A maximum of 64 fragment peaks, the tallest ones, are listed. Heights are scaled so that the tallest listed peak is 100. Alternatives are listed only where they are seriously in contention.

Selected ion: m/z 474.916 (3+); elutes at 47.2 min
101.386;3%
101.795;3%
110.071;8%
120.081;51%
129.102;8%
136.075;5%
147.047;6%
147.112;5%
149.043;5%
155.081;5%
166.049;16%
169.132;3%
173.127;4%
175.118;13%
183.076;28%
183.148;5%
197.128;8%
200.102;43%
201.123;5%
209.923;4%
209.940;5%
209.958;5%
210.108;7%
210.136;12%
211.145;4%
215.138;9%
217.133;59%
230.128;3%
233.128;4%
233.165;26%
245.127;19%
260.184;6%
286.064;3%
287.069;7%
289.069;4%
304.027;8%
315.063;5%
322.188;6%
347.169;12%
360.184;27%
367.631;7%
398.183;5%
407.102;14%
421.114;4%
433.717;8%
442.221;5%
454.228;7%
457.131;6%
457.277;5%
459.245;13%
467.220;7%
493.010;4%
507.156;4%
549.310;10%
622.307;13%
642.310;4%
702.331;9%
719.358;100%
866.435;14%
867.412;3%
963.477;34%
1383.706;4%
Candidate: AQFIPFPYHFR (99%)
Modifications: none | Matched intensity: 66% | Cleavages seen: 9 of 10 | Order taken from the database: A1-Q2
Annotation: 175.118: y1 | 322.188: y2 | 459.245: y3 | 230.128: y3++ | 622.307: y4 | 719.358: y5 | 360.184: y5++ | 866.435: y6 | 433.717: y6++ | 963.477: y7 | 200.102: b2 | 347.169: b3 | 442.221: y3-NH3 | 702.331: y5-NH3 | 183.076: b2-NH3 | 183.148: int(IP-CO) | 211.145: int(IP) | 217.133: int(PF-CO) | 245.127: int(PF) | 398.183: int(PYH) | 110.071: imm. H | 120.081: imm. F | 136.075: imm. Y

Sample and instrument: The enzyme used for digestion was trypsin. Measured on Q Exactive HF-X.